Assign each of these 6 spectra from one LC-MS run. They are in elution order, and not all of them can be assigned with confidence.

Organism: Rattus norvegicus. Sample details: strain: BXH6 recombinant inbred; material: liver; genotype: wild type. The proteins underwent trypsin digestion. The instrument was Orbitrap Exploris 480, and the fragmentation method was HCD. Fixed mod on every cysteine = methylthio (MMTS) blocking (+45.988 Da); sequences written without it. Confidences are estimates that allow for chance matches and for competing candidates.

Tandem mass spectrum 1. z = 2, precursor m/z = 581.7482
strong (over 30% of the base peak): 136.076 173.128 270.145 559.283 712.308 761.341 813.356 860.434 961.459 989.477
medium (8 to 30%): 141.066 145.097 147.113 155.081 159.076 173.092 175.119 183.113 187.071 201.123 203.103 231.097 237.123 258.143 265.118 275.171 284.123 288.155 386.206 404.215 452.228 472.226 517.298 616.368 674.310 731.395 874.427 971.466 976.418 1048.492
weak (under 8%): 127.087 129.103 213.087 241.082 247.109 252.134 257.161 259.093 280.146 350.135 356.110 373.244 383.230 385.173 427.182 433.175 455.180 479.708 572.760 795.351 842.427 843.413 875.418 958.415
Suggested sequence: GEYTMEYNR - 99%
Modifications: none | Molecular formula: C49H71N13O18S | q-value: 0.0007 | Protein match: Elongation factor G, mitochondrial (Gfm1, Q07803) | Residues: 711-719
Fragment annotation: 136.08 [imm. Y], 159.08 [a2], 175.12 [y1], 187.07 [b2], 350.14 [b3], 433.18 [b4-H2O], 452.23 [y3], 479.71 [y7-H2O^2], 712.31 [y5], 795.35 [y6-H2O], 813.36 [y6], 958.42 [y7-H2O], 976.42 [y7]
Probable second peptide in the scan: ATEEDVLEQK, 2+, precursor 581.29. Ions: 147.11 [y1], 173.09 [b2], 275.17 [y2], 404.22 [y3], 517.30 [y4], 616.37 [y5], 731.40 [y6], 860.43 [y7], 989.48 [y8]

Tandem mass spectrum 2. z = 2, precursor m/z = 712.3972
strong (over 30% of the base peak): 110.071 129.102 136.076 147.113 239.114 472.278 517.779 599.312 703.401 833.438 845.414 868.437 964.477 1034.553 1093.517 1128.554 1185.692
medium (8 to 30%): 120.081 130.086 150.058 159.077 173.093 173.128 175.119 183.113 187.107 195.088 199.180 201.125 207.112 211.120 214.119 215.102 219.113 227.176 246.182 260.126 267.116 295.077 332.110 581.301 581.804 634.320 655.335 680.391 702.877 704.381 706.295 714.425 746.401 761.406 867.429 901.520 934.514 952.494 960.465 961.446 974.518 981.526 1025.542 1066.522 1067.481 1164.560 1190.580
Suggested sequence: HTPVQYLLPEVK - 90%
Modifications: none | Molecular formula: C67H106N16O18 | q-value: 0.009 | Protein match: protein-serine/threonine phosphatase (Ctdsp1, A0A8I6ACZ1) | Residues: 77-88
Fragment annotation: 110.07 [imm. H], 129.10 [y1-H2O], 130.09 [y1-NH3], 136.08 [imm. Y], 147.11 [y1], 211.12 [a2], 239.11 [b2], 246.18 [y2], 472.28 [y4], 581.30 [b10-NH3^2], 703.40 [precursor-H2O^2], 934.51 [b8-H2O], 1185.69 [y10]
Probable second peptide in the scan: TGTAEMSSILEER, 2+, precursor 712.35. Ions: 159.08 [b2], 175.12 [y1], 260.13 [b3], 746.40 [y6], 833.44 [y7], 964.48 [y8], 1093.52 [y9], 1164.56 [y10]

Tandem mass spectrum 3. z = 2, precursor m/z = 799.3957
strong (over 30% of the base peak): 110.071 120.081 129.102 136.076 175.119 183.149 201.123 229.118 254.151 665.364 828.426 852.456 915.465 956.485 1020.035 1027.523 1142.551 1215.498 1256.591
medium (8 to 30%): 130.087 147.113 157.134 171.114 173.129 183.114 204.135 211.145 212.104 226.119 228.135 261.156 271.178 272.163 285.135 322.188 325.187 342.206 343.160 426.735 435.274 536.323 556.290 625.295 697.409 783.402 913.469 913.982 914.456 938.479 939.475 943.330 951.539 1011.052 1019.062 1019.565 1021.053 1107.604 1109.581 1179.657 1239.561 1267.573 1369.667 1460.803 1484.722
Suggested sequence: LDLNDAQYETLFR - 99%
Modifications: none | Molecular formula: C71H108N18O24 | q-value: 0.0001 | Protein match: Gamma-glutamyl hydrolase (Ggh, Q62867) | Residues: 75-87
Fragment annotation: 120.08 [imm. F], 136.08 [imm. Y], 175.12 [y1], 201.12 [a2], 228.14 [int. LN], 229.12 [b2], 322.19 [y2], 342.21 [b3], 343.16 [int. DLN], 435.27 [y3], 536.32 [y4], 665.36 [y5], 828.43 [y6], 938.48 [y7-H2O], 956.49 [y7], 1027.52 [y8], 1142.55 [y9], 1239.56 [y10-NH3], 1256.59 [y10], 1369.67 [y11]

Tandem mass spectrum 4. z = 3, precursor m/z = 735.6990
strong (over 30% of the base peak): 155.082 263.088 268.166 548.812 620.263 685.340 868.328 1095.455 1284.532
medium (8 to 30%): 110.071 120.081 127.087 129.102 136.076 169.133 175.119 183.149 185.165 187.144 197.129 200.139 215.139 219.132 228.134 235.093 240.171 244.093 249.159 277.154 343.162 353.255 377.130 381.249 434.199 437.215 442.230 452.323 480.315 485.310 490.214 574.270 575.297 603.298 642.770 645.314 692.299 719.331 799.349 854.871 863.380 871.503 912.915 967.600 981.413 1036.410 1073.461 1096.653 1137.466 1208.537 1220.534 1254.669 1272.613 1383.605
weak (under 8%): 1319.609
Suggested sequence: GPLLVQDVVFTDEM(ox)AHFDR - 99%
Modifications: oxidation on M14 | Molecular formula: C98H149N25O31S | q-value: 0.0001
Fragment annotation: 110.07 [imm. H], 120.08 [imm. F], 127.09 [a2], 155.08 [b2], 175.12 [y1], 240.17 [a3], 268.17 [b3], 343.16 [int. VQD], 353.26 [a4], 381.25 [b4], 437.22 [y3], 442.23 [int. VQDV], 452.32 [a5], 480.32 [b5], 574.27 [y4], 642.77 [y10^2], 645.31 [y5], 692.30 [y11^2], 799.35 [y13^2], 854.87 [y14-NH3^2], 863.38 [y14^2], 912.92 [y15^2], 1036.41 [y8], 1073.46 [y9-CH4SO], 1137.47 [y9], 1220.53 [y10-CH4SO], 1284.53 [y10], 1319.61 [y11-CH4SO], 1383.61 [y11]
Probable second peptide in the scan: LCLNICVGESGDR, 2+, precursor 735.82. Ions: 263.09 [b2], 434.20 [y4], 490.21 [b4], 603.30 [b5], 620.26 [y6], 719.33 [y7], 868.33 [y8], 981.41 [y9], 1095.46 [y10], 1208.54 [y11]

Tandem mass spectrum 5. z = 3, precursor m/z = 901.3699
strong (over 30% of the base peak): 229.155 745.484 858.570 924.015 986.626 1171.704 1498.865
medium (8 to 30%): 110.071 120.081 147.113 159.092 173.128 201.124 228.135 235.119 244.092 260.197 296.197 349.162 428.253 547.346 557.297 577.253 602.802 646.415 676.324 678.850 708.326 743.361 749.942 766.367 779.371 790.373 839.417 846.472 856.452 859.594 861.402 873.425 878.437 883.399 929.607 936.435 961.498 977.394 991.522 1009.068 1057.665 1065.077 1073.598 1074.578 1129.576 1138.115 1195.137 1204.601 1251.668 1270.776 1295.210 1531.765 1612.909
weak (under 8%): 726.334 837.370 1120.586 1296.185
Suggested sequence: M(ox)SHTLNHVPMPCDWNQWNCAPL - 60%
Fragment annotation: 110.07 [imm. H], 159.09 [imm. W], 229.16 [y2], 837.37 [b7], 936.44 [b8], 977.39 [b16^2]

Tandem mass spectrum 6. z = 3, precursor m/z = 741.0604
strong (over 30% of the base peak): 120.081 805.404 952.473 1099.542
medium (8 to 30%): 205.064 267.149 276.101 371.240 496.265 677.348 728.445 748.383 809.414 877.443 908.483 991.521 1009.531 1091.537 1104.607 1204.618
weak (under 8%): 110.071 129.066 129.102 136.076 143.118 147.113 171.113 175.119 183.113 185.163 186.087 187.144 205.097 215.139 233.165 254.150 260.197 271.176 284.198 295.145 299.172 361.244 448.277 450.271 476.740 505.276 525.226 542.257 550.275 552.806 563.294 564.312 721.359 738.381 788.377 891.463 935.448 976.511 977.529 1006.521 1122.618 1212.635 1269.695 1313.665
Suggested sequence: GAGLENPVAVTIFFGANDSTLK - 99%
Modifications: none | Molecular formula: C100H157N25O32 | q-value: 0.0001 | Protein match: Isoamyl acetate-hydrolyzing esterase 1 homolog (Iah1, Q711G3) | Residues: 73-94
Fragment annotation: 120.08 [imm. F], 129.07 [b2], 129.10 [y1-H2O], 143.12 [int. GL-CO], 147.11 [y1], 171.11 [int. GL], 186.09 [b3], 187.14 [int. TI-CO], 205.10 [int. FG], 215.14 [int. TI], 260.20 [y2], 267.15 [int. FF-CO], 271.18 [a4], 295.15 [int. FF], 299.17 [b4], 361.24 [y3], 448.28 [y4], 476.74 [y9^2], 525.23 [b6-NH3], 542.26 [b6], 550.28 [y10^2], 677.35 [y6], 738.38 [b8], 748.38 [y7], 788.38 [y8-NH3], 805.40 [y8], 809.41 [b9], 891.46 [b10-NH3], 908.48 [b10], 935.45 [y9-NH3], 952.47 [y9], 991.52 [b11-H2O], 1009.53 [b11], 1099.54 [y10], 1104.61 [b12-H2O], 1122.62 [b12], 1212.64 [y11], 1313.67 [y12]